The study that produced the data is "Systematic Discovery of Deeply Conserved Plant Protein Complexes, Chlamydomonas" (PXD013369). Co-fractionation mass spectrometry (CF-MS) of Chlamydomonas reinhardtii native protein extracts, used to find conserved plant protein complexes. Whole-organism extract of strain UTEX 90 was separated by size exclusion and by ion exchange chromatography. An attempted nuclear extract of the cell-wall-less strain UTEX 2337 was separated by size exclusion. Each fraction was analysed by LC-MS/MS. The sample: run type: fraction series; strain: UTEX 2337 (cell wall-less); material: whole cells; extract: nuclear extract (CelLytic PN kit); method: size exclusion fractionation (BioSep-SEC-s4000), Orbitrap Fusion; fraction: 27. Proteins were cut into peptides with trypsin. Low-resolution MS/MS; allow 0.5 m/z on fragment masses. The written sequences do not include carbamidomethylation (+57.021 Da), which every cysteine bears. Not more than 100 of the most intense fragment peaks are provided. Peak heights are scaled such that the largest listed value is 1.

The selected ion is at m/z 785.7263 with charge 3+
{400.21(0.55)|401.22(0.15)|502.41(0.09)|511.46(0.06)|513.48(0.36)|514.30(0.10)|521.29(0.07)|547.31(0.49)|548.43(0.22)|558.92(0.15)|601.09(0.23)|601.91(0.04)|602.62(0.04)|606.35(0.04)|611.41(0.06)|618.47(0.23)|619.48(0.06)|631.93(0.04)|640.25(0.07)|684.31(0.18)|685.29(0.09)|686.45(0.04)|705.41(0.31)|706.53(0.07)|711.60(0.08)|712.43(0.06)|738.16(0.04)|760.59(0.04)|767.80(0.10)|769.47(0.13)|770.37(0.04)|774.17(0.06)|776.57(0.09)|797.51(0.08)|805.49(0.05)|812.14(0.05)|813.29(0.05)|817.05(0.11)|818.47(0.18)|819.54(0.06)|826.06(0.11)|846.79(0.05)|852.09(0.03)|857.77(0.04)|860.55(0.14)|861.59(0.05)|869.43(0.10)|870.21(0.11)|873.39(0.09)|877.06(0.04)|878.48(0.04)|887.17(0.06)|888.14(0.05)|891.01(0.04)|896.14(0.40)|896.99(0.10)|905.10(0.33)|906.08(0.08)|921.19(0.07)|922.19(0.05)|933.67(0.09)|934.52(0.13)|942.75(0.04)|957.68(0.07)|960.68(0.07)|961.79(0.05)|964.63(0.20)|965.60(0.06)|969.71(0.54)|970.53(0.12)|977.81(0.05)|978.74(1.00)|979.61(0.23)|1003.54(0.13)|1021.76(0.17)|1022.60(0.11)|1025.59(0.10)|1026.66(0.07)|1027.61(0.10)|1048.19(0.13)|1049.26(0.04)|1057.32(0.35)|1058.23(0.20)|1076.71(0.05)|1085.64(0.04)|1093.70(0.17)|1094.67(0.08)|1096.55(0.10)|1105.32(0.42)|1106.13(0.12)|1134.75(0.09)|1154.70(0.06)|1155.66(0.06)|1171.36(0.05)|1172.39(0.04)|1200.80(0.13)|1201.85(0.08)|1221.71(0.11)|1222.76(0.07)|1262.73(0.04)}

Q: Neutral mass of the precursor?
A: M = (m/z − 1.00728) × 3 = 2354.157 Da.

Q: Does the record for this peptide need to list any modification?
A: None to report.

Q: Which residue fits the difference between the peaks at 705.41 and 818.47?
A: Between the peaks lies a gap of 113.06, matching leucine or isoleucine (L/I), for which the residue mass is 113.08.

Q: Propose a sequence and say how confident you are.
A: RATYAELESIQCDLSAFPGVK [high, 99%]

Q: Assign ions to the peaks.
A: 400.21 y4+, 401.22 y4+ isotope, 547.31 y5+, 548.43 y5+ isotope, 558.92 b10-H2O++, 611.41 y11++, 618.47 y6+, 619.48 y6+ isotope, 631.93 b11++, 705.41 y7+, 706.53 y7+ isotope, 769.47 b13++, 805.49 b7+, 817.05 b14-H2O++, 818.47 y8+, 819.54 y8+ isotope, 826.06 b14++, 860.55 b15-H2O++, 869.43 b15++, 896.14 b16-H2O++, 905.10 b16++, 933.67 y9+, 934.52 b8+, 969.71 b17-H2O++, 978.74 b17++, 1003.54 b9-H2O+, 1093.70 y10+, 1094.67 y10+ isotope, 1105.32 b20++, 1134.75 b10+, 1221.71 y11+, 1222.76 y11+ isotope, 1262.73 b11+

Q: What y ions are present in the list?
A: y4, y5, y6, y7, y8, y9, y10 and y11.

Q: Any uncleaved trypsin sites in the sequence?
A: The sequence shows 1: after R1.

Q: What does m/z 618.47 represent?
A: m/z 618.47, ion y6+, the last 6 residues (AFPGVK), charge 1+.